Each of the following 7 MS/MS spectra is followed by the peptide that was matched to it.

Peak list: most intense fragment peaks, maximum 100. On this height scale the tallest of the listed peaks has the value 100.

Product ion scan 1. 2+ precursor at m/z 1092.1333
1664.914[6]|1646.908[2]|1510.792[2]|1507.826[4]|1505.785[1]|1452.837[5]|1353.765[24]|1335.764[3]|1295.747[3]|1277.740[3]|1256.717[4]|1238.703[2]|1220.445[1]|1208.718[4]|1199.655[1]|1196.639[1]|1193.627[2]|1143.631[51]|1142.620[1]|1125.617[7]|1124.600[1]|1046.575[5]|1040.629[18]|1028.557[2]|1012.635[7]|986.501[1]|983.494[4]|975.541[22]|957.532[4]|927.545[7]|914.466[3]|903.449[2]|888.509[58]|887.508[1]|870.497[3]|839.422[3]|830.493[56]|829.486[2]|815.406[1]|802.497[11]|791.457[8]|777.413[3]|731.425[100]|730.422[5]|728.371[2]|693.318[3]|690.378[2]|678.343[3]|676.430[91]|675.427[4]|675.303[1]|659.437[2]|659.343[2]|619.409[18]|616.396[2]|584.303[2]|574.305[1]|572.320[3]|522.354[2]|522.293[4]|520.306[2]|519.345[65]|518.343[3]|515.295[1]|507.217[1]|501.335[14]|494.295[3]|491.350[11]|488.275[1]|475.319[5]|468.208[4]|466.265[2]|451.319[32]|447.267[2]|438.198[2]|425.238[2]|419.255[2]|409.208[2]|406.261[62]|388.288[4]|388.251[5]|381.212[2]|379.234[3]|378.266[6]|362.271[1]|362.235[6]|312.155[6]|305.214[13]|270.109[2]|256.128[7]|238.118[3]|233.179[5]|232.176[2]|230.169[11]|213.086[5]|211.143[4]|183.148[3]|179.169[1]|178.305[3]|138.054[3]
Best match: (tmtpro)-TLPDVPLPASPDGPAK(tmtpro) [0.99]
Interpreted peaks:
* 451.319 = y1
* 522.354 = y2
* 619.409 = y3
* 676.430 = y4
* 791.457 = y5
* 888.509 = y6
* 975.541 = y7
* 1046.575 = y8
* 1143.631 = y9
* 572.320 = y9^2
* 1256.717 = y10
* 1353.765 = y11
* 1452.837 = y12
* 1664.914 = y14
* 406.261 = b1
* 519.345 = b2
* 616.396 = b3
* 731.425 = b4
* 830.493 = b5
* 927.545 = b6
* 1040.629 = b7
* 1208.718 = b9
* 1295.747 = b10
* 1507.826 = b12
* 870.497 = y6-18
* 957.532 = y7-18
* 1125.617 = y9-18
* 1238.703 = y10-18
* 1335.764 = y11-18
* 1646.908 = y14-18
* 501.335 = b2-18
* 1277.740 = b10-18
* 378.266 = a1
* 491.350 = a2
* 802.497 = a5
* 1012.635 = a7
* 183.148 = int LP-28
* 211.143 = int LP
* 213.086 = int PD
* 238.118 = int PAS-18
* 256.128 = int PAS
* 270.109 = int PDG
* 312.155 = int PDV
* 379.234 = int PLPA
* 409.208 = int PDVP
* 425.238 = int LPDV
* 438.198 = int PDGPA
* 466.265 = int PLPAS
* 468.208 = int PASPD
* 522.293 = int PDVPL
* 305.214 = tag ion

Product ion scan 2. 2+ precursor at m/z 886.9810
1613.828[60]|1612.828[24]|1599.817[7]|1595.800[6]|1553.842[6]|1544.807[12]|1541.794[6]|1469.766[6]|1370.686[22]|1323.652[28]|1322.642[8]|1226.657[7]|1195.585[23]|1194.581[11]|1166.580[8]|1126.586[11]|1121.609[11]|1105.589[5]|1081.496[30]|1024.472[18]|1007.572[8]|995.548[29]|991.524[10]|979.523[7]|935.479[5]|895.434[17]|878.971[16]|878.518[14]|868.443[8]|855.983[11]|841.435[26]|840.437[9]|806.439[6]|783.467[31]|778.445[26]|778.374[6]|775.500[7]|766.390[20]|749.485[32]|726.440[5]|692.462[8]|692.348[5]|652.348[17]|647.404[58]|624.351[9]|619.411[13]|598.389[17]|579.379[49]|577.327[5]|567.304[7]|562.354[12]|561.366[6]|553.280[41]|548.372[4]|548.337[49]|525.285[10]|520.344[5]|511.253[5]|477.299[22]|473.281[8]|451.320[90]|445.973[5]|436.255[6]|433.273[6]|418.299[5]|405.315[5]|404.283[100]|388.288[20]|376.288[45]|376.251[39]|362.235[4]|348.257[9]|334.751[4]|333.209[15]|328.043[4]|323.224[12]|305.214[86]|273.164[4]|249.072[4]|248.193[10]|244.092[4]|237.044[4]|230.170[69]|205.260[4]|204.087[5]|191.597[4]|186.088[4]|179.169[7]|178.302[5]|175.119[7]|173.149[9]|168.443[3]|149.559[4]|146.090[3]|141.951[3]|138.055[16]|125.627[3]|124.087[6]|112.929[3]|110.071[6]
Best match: [+304.2071]-VC[+45.9877]VNEEGIQK[+304.2071] [0.90]
Interpreted peaks:
* 451.320 = y1
* 579.379 = y2
* 692.462 = y3
* 749.485 = y4
* 1007.572 = y6
* 1121.609 = y7
* 404.283 = b1
* 553.280 = b2
* 652.348 = b3
* 766.390 = b4
* 895.434 = b5
* 1024.472 = b6
* 1081.496 = b7
* 1194.581 = b8
* 1322.642 = b9
* 561.366 = y2-18
* 562.354 = y2-17
* 376.288 = a1
* 525.285 = a2
* 624.351 = a3
* 1166.580 = a8
* 305.214 = tag ion

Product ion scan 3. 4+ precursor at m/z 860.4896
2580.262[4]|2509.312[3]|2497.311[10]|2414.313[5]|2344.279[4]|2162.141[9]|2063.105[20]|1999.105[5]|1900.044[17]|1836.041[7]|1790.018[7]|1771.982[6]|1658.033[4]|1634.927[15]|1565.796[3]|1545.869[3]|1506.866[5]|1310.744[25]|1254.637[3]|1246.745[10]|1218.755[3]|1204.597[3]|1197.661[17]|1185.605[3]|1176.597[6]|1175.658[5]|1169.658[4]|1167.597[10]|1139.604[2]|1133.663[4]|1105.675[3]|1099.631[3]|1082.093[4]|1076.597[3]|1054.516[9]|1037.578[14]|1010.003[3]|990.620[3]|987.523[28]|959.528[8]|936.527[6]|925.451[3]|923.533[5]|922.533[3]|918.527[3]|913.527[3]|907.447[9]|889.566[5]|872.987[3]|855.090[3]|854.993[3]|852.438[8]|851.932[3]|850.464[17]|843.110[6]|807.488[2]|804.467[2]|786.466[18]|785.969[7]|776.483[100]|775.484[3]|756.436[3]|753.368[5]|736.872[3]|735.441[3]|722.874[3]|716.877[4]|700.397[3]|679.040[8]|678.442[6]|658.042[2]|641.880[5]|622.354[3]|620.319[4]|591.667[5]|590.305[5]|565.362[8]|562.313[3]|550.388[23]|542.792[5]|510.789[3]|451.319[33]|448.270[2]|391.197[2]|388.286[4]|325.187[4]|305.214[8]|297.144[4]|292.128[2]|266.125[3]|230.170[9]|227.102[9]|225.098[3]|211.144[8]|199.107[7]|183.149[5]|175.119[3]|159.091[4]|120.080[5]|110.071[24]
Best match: (tmtpro)-M(ox)IGLDHPLIPVQHQYVVTSTIPEVK(tmtpro) [0.99]
Interpreted peaks:
* 451.319 = y1
* 550.388 = y2
* 776.483 = y4
* 889.566 = y5
* 990.620 = y6
* 622.354 = b3
* 735.441 = b4
* 850.464 = b5
* 987.523 = b6
* 542.792 = b7^2
* 1197.661 = b8
* 1310.744 = b9
* 1506.866 = b11
* 1634.927 = b12
* 1771.982 = b13
* 1900.044 = b14
* 2063.105 = b15
* 786.466 = b5-64
* 1133.663 = b8-64
* 1246.745 = b9-64
* 1836.041 = b14-64
* 1999.105 = b15-64
* 2344.279 = b18-18
* 959.528 = a6
* 1169.658 = a8
* 183.149 = int PL-28
* 199.107 = int PE-28
* 211.144 = int PL
* 227.102 = int PE
* 266.125 = int QH
* 292.128 = int QY
* 325.187 = int PVQ
* 391.197 = int QYV
* 590.305 = int PVQHQ
* 753.368 = int PVQHQY
* 110.071 = Imm-H
* 305.214 = tag ion

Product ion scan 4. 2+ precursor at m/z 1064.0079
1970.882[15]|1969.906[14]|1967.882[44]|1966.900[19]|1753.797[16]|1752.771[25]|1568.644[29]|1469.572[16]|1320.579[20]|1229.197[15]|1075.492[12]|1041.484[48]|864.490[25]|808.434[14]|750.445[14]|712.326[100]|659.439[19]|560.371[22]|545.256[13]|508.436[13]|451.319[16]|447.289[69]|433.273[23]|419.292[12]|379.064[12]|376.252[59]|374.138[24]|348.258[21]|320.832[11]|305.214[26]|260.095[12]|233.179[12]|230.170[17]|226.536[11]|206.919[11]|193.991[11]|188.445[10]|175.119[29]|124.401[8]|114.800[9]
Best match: [+304.2071]-AAIVC[+45.9877]YDLTDSSSFER [0.90]
Interpreted peaks:
* 175.119 = y1
* 712.326 = y6
* 1041.484 = y9
* 376.252 = b1
* 447.289 = b2
* 560.371 = b3
* 659.439 = b4
* 808.434 = b5
* 348.258 = a1
* 419.292 = a2
* 305.214 = tag ion

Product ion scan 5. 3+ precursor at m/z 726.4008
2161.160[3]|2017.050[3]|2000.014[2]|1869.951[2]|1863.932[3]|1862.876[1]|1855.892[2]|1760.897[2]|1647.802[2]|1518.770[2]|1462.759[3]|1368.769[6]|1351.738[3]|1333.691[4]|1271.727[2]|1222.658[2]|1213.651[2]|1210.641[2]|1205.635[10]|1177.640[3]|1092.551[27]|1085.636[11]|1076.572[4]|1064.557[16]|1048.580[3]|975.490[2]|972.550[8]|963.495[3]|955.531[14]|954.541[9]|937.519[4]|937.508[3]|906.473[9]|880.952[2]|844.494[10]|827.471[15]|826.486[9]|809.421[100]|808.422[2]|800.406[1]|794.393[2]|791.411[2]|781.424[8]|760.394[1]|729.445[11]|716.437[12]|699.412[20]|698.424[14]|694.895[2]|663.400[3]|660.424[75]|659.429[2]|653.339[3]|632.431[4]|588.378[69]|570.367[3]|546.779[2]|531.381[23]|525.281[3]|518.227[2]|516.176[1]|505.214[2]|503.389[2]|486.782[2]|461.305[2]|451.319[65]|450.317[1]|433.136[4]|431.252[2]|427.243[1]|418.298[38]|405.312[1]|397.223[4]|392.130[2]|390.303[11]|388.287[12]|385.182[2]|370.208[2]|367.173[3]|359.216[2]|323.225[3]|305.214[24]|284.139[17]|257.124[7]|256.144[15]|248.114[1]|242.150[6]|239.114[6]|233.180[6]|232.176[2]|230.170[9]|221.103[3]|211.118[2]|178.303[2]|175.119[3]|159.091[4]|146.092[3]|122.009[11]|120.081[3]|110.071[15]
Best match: [+304.2071]-LLEC[+45.9877]PWLQQQHK[+304.2071] [0.90]
Interpreted peaks:
* 451.319 = y1
* 588.378 = y2
* 716.437 = y3
* 844.494 = y4
* 972.550 = y5
* 486.782 = y5^2
* 1085.636 = y6
* 1271.727 = y7
* 1368.769 = y8
* 418.298 = b1
* 531.381 = b2
* 660.424 = b3
* 809.421 = b4
* 906.473 = b5
* 1092.551 = b6
* 1205.635 = b7
* 1333.691 = b8
* 570.367 = y2-18
* 698.424 = y3-18
* 699.412 = y3-17
* 826.486 = y4-18
* 827.471 = y4-17
* 955.531 = y5-17
* 1351.738 = y8-17
* 791.411 = b4-18
* 390.303 = a1
* 503.389 = a2
* 632.431 = a3
* 781.424 = a4
* 1064.557 = a6
* 1177.640 = a7
* 242.150 = int LQ
* 256.144 = int PW-28
* 257.124 = int QQ
* 284.139 = int PW
* 370.208 = int LQQ
* 385.182 = int QQQ
* 392.130 = int LEC[+45.9877]
* 397.223 = int PWL
* 433.136 = int C[+45.9877]PW
* 525.281 = int PWLQ
* 653.339 = int PWLQQ
* 110.071 = Imm-H
* 159.091 = Imm-W
* 305.214 = tag ion

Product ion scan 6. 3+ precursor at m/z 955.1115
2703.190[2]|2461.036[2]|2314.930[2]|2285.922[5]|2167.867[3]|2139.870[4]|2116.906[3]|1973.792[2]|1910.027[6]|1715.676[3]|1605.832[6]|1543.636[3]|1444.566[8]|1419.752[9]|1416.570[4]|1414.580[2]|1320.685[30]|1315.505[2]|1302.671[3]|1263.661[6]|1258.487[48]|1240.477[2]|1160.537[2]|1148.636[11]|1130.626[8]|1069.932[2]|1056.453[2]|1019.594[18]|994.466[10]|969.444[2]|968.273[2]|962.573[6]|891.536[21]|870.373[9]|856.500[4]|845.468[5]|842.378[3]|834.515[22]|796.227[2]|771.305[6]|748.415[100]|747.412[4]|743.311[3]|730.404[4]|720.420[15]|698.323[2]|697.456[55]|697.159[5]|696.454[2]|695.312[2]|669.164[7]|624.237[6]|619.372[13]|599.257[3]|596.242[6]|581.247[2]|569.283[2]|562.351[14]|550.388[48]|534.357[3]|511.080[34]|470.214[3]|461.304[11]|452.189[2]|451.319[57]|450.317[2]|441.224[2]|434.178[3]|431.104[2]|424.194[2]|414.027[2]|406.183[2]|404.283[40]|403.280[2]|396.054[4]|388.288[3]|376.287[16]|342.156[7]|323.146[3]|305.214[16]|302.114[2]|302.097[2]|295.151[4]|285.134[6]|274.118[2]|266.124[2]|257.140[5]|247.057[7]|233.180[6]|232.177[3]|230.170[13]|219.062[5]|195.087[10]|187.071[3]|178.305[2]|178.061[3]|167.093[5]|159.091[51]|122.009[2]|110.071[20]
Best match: [+304.2071]-VGTGEPC[+45.9877]C[+45.9877]DWVGDEGAGHFVK[+304.2071] [0.90]
Interpreted peaks:
* 451.319 = y1
* 550.388 = y2
* 697.456 = y3
* 834.515 = y4
* 891.536 = y5
* 962.573 = y6
* 1019.594 = y7
* 1148.636 = y8
* 1263.661 = y9
* 1320.685 = y10
* 1419.752 = y11
* 1605.832 = y12
* 404.283 = b1
* 461.304 = b2
* 562.351 = b3
* 619.372 = b4
* 748.415 = b5
* 845.468 = b6
* 994.466 = b7
* 1258.487 = b9
* 1444.566 = b10
* 1543.636 = b11
* 1715.676 = b13
* 1130.626 = y8-18
* 1302.671 = y10-18
* 730.404 = b5-18
* 1240.477 = b9-18
* 376.287 = a1
* 534.357 = a3
* 720.420 = a5
* 1416.570 = a10
* 167.093 = int GH-28
* 187.071 = int GE
* 195.087 = int GH
* 219.062 = int PC[+45.9877]-28
* 247.057 = int PC[+45.9877]
* 257.140 = int HF-28
* 266.124 = int AGH
* 274.118 = int DW-28
* 285.134 = int HF
* 302.097 = int GDE
* 302.114 = int DW
* 323.146 = int GAGH
* 342.156 = int GHF
* 396.054 = int PC[+45.9877]C[+45.9877]
* 414.027 = int C[+45.9877]C[+45.9877]D
* 441.224 = int GHFV
* 511.080 = int PC[+45.9877]C[+45.9877]D
* 697.159 = int PC[+45.9877]C[+45.9877]DW
* 796.227 = int PC[+45.9877]C[+45.9877]DWV
* 110.071 = Imm-H
* 159.091 = Imm-W
* 305.214 = tag ion

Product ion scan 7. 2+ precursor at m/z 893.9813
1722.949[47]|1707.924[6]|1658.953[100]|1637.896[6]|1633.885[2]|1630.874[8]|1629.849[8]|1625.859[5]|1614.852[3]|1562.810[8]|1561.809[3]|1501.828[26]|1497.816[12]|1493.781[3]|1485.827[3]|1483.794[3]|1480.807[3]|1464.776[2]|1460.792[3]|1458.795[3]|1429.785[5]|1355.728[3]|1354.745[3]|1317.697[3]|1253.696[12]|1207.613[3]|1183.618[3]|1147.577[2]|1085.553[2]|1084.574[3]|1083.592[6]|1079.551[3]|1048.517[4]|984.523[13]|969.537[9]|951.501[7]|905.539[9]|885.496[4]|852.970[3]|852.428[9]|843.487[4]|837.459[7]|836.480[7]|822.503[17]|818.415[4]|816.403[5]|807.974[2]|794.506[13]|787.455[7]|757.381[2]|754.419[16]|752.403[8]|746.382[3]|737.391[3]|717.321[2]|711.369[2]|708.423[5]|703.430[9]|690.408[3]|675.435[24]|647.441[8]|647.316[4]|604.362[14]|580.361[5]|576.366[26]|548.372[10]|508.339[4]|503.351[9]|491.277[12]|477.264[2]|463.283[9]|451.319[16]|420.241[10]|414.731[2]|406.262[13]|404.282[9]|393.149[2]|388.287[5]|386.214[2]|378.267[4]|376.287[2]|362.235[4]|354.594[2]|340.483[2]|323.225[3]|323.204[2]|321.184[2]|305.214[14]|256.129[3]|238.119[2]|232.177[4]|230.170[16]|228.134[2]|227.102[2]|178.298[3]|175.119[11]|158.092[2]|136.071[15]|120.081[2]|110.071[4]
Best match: (tmtpro)-TGLVFM(ox)PGTIQM(ox)R [0.99]
Interpreted peaks:
* 175.119 = y1
* 818.415 = y7
* 406.262 = b1
* 463.283 = b2
* 576.366 = b3
* 675.435 = b4
* 822.503 = b5
* 969.537 = b6
* 158.092 = y1-17
* 386.214 = y3-64
* 647.316 = y5-17
* 754.419 = y7-64
* 1048.517 = y9-64
* 1317.697 = y12-64
* 905.539 = b6-64
* 378.267 = a1
* 548.372 = a3
* 647.441 = a4
* 794.506 = a5
* 120.081 = Imm-F
* 305.214 = tag ion

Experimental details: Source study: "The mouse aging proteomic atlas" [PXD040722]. The specimen is from Mus musculus. The peptides come from proteins digested with trypsin. MS instrument: Orbitrap Fusion Lumos.